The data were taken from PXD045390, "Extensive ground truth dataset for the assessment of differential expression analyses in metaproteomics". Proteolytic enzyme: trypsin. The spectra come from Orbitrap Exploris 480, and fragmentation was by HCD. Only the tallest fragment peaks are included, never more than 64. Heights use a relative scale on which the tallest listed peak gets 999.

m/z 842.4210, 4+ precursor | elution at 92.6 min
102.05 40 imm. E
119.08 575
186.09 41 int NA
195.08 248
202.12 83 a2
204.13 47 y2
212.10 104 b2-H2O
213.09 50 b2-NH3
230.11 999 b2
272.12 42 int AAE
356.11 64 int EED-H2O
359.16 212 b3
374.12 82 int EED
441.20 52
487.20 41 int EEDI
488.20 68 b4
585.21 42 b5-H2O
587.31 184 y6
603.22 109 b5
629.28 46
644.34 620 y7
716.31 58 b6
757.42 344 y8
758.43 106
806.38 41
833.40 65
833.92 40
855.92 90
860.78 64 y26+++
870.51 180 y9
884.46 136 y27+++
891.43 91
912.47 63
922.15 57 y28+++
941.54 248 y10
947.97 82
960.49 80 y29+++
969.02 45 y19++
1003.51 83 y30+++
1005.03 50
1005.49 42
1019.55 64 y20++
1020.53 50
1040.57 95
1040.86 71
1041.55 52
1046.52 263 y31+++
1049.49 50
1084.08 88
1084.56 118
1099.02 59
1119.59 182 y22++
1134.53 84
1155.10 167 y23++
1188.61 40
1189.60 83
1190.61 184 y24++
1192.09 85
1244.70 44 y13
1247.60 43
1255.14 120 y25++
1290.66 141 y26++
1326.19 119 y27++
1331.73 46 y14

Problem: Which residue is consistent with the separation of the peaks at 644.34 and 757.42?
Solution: Subtraction gives 113.08, which matches the residue mass of leucine or isoleucine (L/I) (113.08).

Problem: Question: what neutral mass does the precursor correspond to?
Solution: First m/z − 1.00728, then × 4: 3365.655 Da.

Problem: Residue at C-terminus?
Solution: Lysine, i.e. K.

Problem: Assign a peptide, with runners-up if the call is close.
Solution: TQEEDIAAEAAAETNRPTHSGFVALIGPTNAGK
Confidence: high

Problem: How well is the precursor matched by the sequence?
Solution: The error is +1.8 ppm, given a calculated m/z of 842.4195.

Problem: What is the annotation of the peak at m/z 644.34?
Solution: m/z 644.34 represents y7, namely the last 7 residues (GPTNAGK), charge 1+.

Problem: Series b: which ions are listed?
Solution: b2, b3, b4, b5 and b6.

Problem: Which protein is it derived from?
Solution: GTPase Era (era, Q1MJ53, Rhizobium johnstonii), residues 2 to 34.